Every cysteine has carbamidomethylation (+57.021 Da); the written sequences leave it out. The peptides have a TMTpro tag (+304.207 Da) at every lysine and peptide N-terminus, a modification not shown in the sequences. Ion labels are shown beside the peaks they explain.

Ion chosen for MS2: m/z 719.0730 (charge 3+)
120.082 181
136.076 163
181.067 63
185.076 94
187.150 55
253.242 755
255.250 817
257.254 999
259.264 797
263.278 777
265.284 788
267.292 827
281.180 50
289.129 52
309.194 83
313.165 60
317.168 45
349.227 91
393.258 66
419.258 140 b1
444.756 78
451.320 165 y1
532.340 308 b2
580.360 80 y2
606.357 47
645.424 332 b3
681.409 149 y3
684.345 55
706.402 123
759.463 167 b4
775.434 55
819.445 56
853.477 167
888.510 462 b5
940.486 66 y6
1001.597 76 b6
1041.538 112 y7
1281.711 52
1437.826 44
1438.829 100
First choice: NIINELLTSGDTEK
Posterior probability: 0.99
Modified residues: only the fixed ones
Elemental formula: C81[13C]14H161N19[15N]4O32
Theoretical neutral mass: 2154.2029 Da
Error: -2.7 ppm
Cleavages seen: 11 of 13
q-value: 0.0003
Neutral mass: 2154.197 Da
Order not fixed by the main ion series: S9-D11

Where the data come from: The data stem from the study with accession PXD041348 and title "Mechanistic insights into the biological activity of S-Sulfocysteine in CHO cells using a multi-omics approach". The specimen is from Cricetulus griseus. Conditions of this sample: run type: fraction series; strain: CHO-K1 GS; material: cells; extract: tryptic peptides, high pH reversed-phase fraction; fraction: fraction 3. Proteolytic enzyme: trypsin. Measured on timsTOF Pro.